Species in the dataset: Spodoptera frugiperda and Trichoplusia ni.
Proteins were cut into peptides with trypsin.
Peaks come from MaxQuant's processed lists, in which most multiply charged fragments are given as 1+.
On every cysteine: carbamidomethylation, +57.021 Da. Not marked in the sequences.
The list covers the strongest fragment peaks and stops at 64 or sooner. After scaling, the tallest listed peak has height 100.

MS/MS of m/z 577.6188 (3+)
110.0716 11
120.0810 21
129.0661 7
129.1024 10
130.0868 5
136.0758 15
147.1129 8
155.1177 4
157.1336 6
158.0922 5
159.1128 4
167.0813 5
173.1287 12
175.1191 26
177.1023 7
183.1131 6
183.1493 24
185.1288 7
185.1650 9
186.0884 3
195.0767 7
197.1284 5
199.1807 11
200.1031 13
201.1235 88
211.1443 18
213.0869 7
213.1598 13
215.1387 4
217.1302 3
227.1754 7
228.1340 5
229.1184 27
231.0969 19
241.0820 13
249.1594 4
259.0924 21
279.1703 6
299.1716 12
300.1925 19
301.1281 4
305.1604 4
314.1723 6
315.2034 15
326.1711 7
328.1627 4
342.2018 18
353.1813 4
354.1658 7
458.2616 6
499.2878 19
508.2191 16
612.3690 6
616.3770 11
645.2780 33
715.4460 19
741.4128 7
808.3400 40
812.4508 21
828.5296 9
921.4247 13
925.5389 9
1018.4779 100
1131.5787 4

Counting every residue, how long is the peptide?
Residue count: 14.

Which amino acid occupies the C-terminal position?
That is arginine (R).

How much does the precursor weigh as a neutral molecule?
In daltons, 1729.835, from (m/z − 1.00728) × 3.

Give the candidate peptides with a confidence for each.
EELLDIPLYHSMDR
Confidence: secure, 99%

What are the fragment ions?
110.0716 -> imm. H, 136.0758 -> imm. Y, 158.0922 -> y1-NH3, 175.1191 -> y1, 231.0969 -> a2, 241.0820 -> b2-H2O, 259.0924 -> b2, 326.1711 -> DIP internal, 342.2018 -> LLD internal, 354.1658 -> b3-H2O, 508.2191 -> y4, 645.2780 -> y5, 808.3400 -> y6, 921.4247 -> y7, 1018.4779 -> y8

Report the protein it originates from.
tRNA (guanine(26)-N(2))-dimethyltransferase (LOC118274247, A0A9R0EPM5, Spodoptera frugiperda), residues 388 to 401 (shared; other genes: 1).

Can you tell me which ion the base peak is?
m/z 1018.4779 = y8; the last 8 residues (PLYHSMDR), charge 1+.